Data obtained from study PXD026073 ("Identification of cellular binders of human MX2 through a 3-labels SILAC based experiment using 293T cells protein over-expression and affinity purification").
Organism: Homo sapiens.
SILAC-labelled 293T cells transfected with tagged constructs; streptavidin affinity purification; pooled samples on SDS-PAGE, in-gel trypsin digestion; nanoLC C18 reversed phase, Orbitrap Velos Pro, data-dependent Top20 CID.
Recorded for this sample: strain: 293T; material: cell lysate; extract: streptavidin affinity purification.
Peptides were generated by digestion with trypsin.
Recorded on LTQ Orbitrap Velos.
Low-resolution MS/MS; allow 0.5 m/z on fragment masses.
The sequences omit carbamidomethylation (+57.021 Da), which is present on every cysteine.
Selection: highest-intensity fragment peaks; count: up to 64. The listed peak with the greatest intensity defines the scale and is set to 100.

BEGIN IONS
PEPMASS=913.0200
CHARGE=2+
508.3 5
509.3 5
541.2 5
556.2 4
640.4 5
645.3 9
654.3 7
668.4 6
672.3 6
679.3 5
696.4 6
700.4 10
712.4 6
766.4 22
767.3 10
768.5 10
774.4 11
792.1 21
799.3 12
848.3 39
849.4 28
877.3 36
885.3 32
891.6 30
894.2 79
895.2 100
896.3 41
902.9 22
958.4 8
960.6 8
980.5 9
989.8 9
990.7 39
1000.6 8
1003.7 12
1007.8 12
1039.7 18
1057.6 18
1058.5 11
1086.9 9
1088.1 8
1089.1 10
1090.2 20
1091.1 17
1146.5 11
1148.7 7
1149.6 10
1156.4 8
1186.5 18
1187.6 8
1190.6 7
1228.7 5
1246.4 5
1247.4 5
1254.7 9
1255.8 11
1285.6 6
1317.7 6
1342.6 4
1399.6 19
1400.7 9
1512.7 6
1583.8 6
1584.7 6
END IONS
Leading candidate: IQALGGVEGILEHTLFK
Chance of being right: 90%
Modifications: none
Monoisotopic mass: 1824.0145 Da
Mass error: +6.0 ppm
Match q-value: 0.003
Protein's organism: Homo sapiens
Peptide ends: one end was not made by the enzyme
Peak labels: 766.4 [b15++], 1399.6 [y13], 1186.5 [y10], 1057.6 [y9], 1058.5 [y9 M+1], 774.4 [y6], 768.5 [b8], 700.4 [y13++], 645.3 [y5], 1187.6 [y10 M+1], 1000.6 [y8], 1512.7 [y14], 1583.8 [y15], 1584.7 [y15 M+1], 1285.6 [y11], 1317.7 [b13], 508.3 [y4], 1342.6 [y12]